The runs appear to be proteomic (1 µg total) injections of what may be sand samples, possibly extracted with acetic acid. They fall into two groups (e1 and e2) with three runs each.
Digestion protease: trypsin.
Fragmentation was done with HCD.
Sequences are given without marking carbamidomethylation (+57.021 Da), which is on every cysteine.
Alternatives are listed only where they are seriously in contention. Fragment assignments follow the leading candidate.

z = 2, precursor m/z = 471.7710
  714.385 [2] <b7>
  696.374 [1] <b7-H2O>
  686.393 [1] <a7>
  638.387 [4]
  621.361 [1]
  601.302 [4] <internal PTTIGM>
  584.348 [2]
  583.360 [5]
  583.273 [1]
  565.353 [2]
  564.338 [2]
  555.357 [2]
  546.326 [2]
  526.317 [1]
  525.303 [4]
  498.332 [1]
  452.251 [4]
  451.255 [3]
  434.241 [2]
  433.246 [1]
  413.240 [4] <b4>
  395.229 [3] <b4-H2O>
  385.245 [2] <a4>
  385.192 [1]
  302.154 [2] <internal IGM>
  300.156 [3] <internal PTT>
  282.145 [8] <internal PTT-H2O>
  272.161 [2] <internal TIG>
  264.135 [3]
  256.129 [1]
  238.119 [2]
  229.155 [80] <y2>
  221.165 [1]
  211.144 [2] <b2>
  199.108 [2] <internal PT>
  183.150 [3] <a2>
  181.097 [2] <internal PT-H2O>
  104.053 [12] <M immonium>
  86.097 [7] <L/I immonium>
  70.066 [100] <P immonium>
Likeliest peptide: IPTTIGMPL [95%]
Calculated monoisotopic mass: 941.5256 Da; Precursor error: +2.0 ppm; Bond coverage: 3 of 8; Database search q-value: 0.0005; Termini: one end was not made by the enzyme; Order not fixed by the main ion series: I1-P2, I5-M7, P8-L9